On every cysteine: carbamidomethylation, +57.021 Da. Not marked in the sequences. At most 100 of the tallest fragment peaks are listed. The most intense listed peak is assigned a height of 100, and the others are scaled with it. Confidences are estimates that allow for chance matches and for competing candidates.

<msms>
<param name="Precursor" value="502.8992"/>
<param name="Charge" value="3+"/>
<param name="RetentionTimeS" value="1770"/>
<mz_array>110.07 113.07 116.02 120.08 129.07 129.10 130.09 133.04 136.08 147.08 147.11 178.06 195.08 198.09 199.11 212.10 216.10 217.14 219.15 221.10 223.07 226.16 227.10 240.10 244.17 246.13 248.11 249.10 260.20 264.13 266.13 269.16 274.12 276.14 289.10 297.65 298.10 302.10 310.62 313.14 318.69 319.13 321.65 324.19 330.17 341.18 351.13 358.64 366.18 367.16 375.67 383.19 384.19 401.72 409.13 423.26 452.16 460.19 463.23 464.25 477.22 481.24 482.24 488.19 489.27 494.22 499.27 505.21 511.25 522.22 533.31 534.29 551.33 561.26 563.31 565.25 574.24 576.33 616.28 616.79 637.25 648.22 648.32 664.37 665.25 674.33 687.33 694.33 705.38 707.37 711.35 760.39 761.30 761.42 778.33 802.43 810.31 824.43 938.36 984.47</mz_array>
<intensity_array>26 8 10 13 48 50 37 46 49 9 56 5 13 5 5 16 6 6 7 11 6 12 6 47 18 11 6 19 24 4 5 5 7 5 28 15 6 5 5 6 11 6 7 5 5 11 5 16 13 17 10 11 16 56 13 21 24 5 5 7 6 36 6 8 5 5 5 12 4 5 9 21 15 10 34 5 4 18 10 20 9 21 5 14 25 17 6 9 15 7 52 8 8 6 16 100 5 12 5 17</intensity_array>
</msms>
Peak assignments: y1 +K 147.11 | y2 +L 260.20 | y3 +Y 423.26 | y4 +Q 551.33 | y5 +C 711.35 | y6 +I 824.43 | y7 +C 984.47 | y8++ +H 561.26 | y1-H2O 129.10 | y1-NH3 130.09 | y4-H2O 533.31 | y4-NH3 534.29 | y5-NH3 694.33 | y9-NH3++ 616.79 | b2-H2O 240.10 | b4-H2O 505.21 | b5-H2O 665.25 | b6-H2O 778.33 | b7-H2O 938.36 | CQY internal 452.16 | ICQY internal 565.25 | imm(H) 110.07 | imm(C(cam)) 133.04 | imm(Y) 136.08
Proposed peptide: EQQHCICQYLK (0.99)
Molecular formula: C63H99N19O20S2; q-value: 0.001

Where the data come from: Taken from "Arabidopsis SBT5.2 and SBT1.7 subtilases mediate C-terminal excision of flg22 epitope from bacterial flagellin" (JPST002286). Conditions of this sample: organism: Arabidopsis thaliana; strain: Columbia; material: submerged culture medium; genotype: wild type; medium: B5 liquid medium with 1% sucrose; extract: Lys-C/trypsin digest. Cleaved with trypsin. Acquisition: HCD on Q Exactive.